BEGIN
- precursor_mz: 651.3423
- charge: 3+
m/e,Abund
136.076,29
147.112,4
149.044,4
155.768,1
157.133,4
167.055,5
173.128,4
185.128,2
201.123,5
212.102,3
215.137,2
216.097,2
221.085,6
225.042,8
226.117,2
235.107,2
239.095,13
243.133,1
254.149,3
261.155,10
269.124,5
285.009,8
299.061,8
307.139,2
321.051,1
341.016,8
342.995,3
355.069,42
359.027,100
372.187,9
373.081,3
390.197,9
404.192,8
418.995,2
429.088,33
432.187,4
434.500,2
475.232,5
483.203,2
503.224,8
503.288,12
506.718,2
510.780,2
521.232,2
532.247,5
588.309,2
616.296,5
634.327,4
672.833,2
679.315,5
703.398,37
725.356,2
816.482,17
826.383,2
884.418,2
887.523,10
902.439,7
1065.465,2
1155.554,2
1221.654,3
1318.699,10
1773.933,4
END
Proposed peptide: LSQFSAPGGGYAISIIENK
Probability: 99%
Competing matches: none
Modifications: none; Molecular formula: C88H138N22O28; Share of listed intensity explained: 38%; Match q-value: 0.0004; Protein match: Glycosyl-hydrolase 97 C-terminal, oligomerisation (SAMN05444388_101545, A0A1M5GSK7); Species: Flavobacterium johnsoniae
Fragment ions: 147.112 -> y1, 261.155 -> y2, 390.197 -> y3, 503.288 -> y4, 703.398 -> y6, 816.482 -> y7, 887.523 -> y8, 1221.654 -> y12, 1318.699 -> y13, 201.123 -> b2, 634.327 -> b6, 902.439 -> b10, 372.187 -> y3-H2O, 884.418 -> b10-H2O, 173.128 -> a2, 212.102 -> internal-PGG, 226.117 -> internal-APG, 269.124 -> internal-PGGG, 432.187 -> internal-PGGGY, 503.224 -> internal-PGGGYA, 136.076 -> immonium Y

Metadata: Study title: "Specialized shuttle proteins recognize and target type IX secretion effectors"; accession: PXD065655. Taxon: Flavobacterium johnsoniae. The study asks which PorP/SprF-like shuttle proteins recognize Type B C-terminal domains (CTDs) of type IX secretion substrates in Flavobacterium johnsoniae. Strains producing sfGFP fused to various CTDs, or periplasmic sfGFP as a control, were cross-linked and anti-GFP pull-downs were analysed by label-free quantitative proteomics, with three biological replicates each injected three times. Cells cross-linked with DSSO, lysed in DDM, anti-GFP agarose pull-down, short SDS-PAGE stacking, in-gel trypsin digest; nanoLC C18 50 cm, Q Exactive Plus, data-dependent top-10 HCD, label-free quantification. The sample: strain: CJ1827 (streptomycin-resistant derivative of ATCC 17061); material: cell lysate; medium: Casitone Yeast Extract (CYE); extract: anti-GFP co-immunoprecipitation after DSSO cross-linking. Digestion of the proteins employed trypsin. Tandem mass spectra were obtained on Q Exactive Plus. Multiply charged fragments may be listed at their singly charged m/z, since the data were charge-deconvoluted.